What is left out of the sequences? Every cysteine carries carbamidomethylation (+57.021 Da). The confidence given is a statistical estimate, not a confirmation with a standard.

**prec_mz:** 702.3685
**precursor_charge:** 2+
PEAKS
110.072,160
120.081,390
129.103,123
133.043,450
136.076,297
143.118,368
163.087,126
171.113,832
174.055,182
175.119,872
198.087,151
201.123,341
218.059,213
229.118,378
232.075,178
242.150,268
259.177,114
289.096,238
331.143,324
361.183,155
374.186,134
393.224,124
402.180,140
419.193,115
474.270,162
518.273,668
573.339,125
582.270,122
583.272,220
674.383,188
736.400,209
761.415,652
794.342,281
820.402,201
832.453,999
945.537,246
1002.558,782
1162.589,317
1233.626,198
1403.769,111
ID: VAACGLASTVLADR
Chance of being right: 0.99
Could also be: -
PTMs: only the fixed ones
Molecular formula: C58H102N18O20S
Theoretical neutral mass: 1402.7238 Da
Error: -1.0 ppm
Explained intensity: 67%
Precursor neutral mass: 1402.722 Da
Peptide ends: one end was not made by the enzyme
Residues whose order the peaks leave open: V1-A2, A12-D13
Matched peaks: 133.043 (imm(C(cam))), 143.118 (a2), 171.113 (b2), 175.119 (y1), 201.123 (internal TV), 218.059 (internal CG), 232.075 (internal AC), 242.150 (b3), 289.096 (internal ACG), 331.143 (internal CGL), 361.183 (y3), 374.186 (a4), 402.180 (b4), 474.270 (y4), 573.339 (y5), 674.383 (y6), 761.415 (y7), 832.453 (y8), 945.537 (y9), 1002.558 (y10), 1162.589 (y11), 1233.626 (y12)

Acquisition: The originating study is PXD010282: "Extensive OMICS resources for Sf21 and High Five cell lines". Species in the dataset: Spodoptera frugiperda and Trichoplusia ni. Sample conditions: strain: Sf21; material: cells; extract: tryptic peptides, high pH reversed-phase prefractionated; method: MaxQuant Andromeda peak list, HCD FTMS. Protease for the digest: trypsin. Fragments with a clear isotope pattern were recalculated as singly charged ions.